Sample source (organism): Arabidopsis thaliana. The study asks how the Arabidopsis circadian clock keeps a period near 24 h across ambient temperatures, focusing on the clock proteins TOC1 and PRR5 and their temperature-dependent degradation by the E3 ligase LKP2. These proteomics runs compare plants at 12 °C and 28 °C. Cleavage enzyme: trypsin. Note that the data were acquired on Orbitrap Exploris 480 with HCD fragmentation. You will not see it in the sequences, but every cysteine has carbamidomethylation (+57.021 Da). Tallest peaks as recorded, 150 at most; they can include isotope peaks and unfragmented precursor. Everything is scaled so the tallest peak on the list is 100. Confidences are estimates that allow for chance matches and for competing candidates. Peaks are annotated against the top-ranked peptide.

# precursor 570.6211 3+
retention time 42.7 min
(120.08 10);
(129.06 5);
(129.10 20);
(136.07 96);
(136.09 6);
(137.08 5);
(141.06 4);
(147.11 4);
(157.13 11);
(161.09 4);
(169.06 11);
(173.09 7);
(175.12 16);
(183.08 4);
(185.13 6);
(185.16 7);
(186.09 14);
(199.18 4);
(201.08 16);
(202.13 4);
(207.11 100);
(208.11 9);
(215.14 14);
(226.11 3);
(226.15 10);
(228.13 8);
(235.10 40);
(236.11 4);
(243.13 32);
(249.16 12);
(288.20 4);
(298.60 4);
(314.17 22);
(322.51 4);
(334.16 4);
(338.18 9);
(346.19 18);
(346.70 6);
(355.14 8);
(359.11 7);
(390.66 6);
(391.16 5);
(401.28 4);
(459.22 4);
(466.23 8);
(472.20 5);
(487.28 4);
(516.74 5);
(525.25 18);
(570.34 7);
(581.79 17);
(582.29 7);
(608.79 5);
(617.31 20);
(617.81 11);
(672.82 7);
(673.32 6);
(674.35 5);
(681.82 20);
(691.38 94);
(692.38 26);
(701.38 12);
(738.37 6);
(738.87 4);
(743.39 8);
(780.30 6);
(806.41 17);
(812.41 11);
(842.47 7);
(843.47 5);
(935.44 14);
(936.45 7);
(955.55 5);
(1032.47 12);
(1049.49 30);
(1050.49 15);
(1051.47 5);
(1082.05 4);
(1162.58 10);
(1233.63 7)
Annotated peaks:
175.12  y1
338.18  y2
466.23  y3
691.38  y5
346.19  y5(2+)
806.41  y6
935.44  y7
1049.49  y8
525.25  y8(2+)
1162.58  y9
581.79  y9(2+)
617.31  y10(2+)
681.82  y11(2+)
738.37  y12(2+)
235.10  b2
674.35  y5-17
1032.47  y8-17
516.74  y8-17(2+)
608.79  y10-17(2+)
672.82  y11-18(2+)
459.22  b4-18
207.11  a2
157.13  int AL-28
173.09  int EA-28
183.08  int EA-18
185.13  int AL
201.08  int EA
215.14  int IE-28
226.15  int PK
228.13  int LN
243.13  int IE
314.17  int IEA
359.11  int NED
472.20  int LNED
136.07  Y immonium
137.08  Y immonium M+1
208.11  a2 M+1
236.11  b2 M+1
346.70  y5(2+) M+1
582.29  y9(2+) M+1
617.81  y10(2+) M+1
673.32  y11-18(2+) M+1
692.38  y5 M+1
738.87  y12(2+) M+1
936.45  y7 M+1
1050.49  y8 M+1
Putative peptide: AYIEALNEDPKQYR [near certain]
Modified residues: none; Monoisotopic mass: 1708.8420 Da; Share of listed intensity explained: 78%; Cleavages seen: 11 of 13; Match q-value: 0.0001